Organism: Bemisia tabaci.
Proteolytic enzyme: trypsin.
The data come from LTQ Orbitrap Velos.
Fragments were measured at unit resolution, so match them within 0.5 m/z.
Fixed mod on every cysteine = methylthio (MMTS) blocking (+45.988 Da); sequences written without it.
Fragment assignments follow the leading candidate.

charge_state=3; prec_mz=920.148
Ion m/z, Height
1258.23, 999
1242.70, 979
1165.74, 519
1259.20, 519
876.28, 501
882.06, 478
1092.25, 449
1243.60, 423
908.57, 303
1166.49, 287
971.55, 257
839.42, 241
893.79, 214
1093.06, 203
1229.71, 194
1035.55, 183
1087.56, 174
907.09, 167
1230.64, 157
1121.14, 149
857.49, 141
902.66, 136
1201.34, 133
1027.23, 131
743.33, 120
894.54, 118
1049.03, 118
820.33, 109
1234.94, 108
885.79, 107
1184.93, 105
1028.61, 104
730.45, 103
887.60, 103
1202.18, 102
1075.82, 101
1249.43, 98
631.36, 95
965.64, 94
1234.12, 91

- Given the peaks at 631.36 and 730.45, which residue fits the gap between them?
  Between the peaks lies a gap of 99.09, matching valine (V), for which the residue mass is 99.07.

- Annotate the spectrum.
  {"y5": 631.36, "y6": 730.45, "y12²⁺": 743.33, "y21³⁺": 820.33, "y22³⁺": 839.42, "y14²⁺": 857.49, "y23³⁺": 882.06, "y15²⁺": 907.09, "b17²⁺": 965.64, "y16²⁺": 971.55, "y17²⁺": 1035.55, "y9": 1087.56, "y18²⁺": 1092.25, "y19²⁺": 1165.74, "y20²⁺": 1201.34, "y21²⁺": 1229.71, "b22²⁺": 1242.70, "y22²⁺": 1258.23}

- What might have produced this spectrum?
  DQGGAFLQEVIDRLEEEVVKLDQK
Chance of being right: 99%

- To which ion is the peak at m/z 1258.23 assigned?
  m/z 1258.23 corresponds to y22²⁺, i.e. the last 22 residues (GGAFLQEVIDRLEEEVVKLDQK), charge 2+.